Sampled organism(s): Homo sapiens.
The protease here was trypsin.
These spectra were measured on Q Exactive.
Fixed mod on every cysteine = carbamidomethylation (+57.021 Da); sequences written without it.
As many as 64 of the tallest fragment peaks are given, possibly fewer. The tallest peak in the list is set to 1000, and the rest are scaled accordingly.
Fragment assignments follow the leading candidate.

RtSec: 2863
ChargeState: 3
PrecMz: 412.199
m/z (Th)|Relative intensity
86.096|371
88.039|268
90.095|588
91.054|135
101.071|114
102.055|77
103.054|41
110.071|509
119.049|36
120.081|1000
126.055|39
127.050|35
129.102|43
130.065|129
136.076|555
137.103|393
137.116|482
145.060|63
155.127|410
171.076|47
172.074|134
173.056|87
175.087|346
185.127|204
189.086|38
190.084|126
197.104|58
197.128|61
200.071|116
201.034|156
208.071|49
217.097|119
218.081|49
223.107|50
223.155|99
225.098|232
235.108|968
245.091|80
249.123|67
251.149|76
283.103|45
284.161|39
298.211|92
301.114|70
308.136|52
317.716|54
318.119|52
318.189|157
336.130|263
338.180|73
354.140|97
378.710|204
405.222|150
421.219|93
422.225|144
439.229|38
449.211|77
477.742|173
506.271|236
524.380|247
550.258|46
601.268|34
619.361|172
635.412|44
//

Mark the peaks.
{"imm. F": 120.081, "a2": 235.108, "imm. Y": 136.076, "imm. H": 110.071, "y1-H2O": 137.116, "y1": 155.127, "imm. L/I": 86.096, "a1": 88.039, "internal-ESH-H2O": 336.130, "y4": 506.271, "internal-SH": 225.098, "y6²⁺": 378.710, "y8-H2O²⁺": 477.742, "y5": 619.361, "y2": 318.189, "y3": 405.222, "y7²⁺": 422.225, "internal-HI-CO": 223.155, "internal-ESH": 354.140, "b2-H2O": 245.091, "imm. E": 102.055, "internal-HI": 251.149, "internal-SHI": 338.180, "internal-SH-CO": 197.104, "internal-TS-H2O": 171.076, "internal-SHIT": 439.229, "internal-TS": 189.086}

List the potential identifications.
DFESHITSYK(+8.01)
Probability correct: 0.99

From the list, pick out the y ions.
y1, y2, y3, y4, y5, y6 and y7.

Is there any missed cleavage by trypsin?
Zero missed sites.

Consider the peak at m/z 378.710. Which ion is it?
The identity of the m/z 378.710 peak is y6²⁺: the last 6 residues (HITSYK), charge 2+.

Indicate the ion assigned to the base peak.
Identity of m/z 120.081: imm. F - the immonium ion of phenylalanine.